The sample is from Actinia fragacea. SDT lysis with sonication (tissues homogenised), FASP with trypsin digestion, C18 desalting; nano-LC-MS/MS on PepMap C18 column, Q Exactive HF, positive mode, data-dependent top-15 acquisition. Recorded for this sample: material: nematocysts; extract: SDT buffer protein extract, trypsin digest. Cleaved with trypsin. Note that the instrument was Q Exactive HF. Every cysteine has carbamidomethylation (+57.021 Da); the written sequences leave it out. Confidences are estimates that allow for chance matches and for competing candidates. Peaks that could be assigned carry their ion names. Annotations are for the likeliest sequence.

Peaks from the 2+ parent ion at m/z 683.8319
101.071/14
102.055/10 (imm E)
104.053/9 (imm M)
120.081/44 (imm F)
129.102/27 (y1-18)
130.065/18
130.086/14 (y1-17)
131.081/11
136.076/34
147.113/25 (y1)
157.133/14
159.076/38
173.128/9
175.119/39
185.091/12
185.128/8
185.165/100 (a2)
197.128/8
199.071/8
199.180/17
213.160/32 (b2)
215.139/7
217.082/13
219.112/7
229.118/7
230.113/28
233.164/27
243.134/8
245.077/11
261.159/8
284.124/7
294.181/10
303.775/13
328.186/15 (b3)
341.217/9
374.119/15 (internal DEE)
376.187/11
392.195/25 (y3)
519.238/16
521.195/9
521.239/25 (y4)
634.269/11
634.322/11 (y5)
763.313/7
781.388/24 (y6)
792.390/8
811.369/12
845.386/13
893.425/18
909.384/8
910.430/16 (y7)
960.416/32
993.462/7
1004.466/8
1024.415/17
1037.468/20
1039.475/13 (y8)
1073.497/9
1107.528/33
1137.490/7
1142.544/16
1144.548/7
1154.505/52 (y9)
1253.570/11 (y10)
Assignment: IVDEEFLENMK (99%)
Precursor mass error: +0.5 ppm | Intensity explained: 42% | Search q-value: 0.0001 | Source protein: Uncharacterized protein LOC116295668 (LOC116295668, A0A6P8HVQ5) | Precursor neutral mass: 1365.649 Da | Stretches of unproven order: N9-M10